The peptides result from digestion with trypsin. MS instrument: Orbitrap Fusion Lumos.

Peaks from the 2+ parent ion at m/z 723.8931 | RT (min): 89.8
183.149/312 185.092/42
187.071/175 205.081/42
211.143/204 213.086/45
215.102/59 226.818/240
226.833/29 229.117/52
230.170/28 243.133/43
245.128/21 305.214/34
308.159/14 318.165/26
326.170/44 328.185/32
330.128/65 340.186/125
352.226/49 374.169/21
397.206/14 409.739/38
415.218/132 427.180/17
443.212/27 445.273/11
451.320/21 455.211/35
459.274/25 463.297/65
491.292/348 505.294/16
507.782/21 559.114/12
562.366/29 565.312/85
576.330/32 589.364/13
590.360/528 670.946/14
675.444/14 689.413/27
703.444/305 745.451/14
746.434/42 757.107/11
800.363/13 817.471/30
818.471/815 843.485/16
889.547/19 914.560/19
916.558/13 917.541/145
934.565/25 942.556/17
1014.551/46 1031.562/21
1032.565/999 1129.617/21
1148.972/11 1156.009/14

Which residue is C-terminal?
The residue is glycine (G).

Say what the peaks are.
205.081  y2 +EG
318.165  y3 +I
415.218  y4 +P
491.292  b1 +(+304.21)-W
590.360  b2 +V
703.444  b3 +L
818.471  b4 +D
917.541  b5 +V
1032.565  b6 +D
1129.617  b7 +P
187.071  y2-H2O
397.206  y4-H2O
1014.551  b6-H2O
463.297  a1
562.366  a2
675.444  a3
889.547  a5
183.149  internal PI-CO
185.092  internal DP-CO
211.143  internal PI
213.086  internal DP
215.102  internal DV
229.117  internal LD
243.133  internal IE
326.170  internal DPI
328.185  internal VLD
330.128  internal DVD
340.186  internal PIE
427.180  internal DVDP
443.212  internal LDVD
455.211  internal DPIE
305.214  tag ion

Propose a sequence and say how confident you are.
(+304.21)-WVLDVDPIEG (confident)